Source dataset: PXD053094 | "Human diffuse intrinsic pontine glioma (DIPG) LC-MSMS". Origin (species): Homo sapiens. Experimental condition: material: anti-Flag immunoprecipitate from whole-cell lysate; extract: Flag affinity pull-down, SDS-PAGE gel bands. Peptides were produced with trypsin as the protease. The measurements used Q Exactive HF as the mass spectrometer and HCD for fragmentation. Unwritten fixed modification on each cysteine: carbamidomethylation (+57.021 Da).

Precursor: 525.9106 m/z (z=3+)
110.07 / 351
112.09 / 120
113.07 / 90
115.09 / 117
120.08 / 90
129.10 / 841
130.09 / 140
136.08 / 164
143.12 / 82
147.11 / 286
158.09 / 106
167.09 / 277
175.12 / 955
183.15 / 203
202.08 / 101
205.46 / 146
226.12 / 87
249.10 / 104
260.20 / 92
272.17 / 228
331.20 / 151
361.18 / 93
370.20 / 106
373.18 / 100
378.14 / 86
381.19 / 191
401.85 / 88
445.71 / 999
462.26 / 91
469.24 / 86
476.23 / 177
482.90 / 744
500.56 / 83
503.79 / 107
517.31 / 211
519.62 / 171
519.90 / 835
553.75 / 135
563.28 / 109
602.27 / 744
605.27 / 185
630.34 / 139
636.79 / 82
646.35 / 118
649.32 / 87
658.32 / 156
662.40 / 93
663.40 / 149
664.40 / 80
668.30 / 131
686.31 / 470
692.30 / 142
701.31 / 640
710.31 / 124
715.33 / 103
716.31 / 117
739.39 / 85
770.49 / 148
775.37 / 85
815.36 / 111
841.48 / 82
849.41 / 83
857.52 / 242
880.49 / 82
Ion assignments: y1 +R (175.12), y3 +WD (476.23), y4 +E (605.27), y5^2 +R (381.19), y6^2 +E (445.71), y8^2 +SE (553.75), y9^2 +P (602.27), y9^3 (401.85), y11^3 +SR (482.90), b3 +ESR (373.18), b6 +PSE (686.31), b7 +E (815.36), b11^2 (701.31), y1-17 (158.09), y11-17^2 (715.33), b6-18 (668.30), b11-18^2 (692.30), a6 (658.32), prec-18^3 (519.90), immonium R-17 (112.09)
Proposed peptide: ESRPSEEREWDR (confidence 99%)
Chemical formula: C64H98N22O25 | Precursor error: +1.7 ppm | Matched intensity: 52% | Bond coverage: 8 of 11 | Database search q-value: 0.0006 | Taxon: Homo sapiens | Precursor neutral mass: 1574.710 Da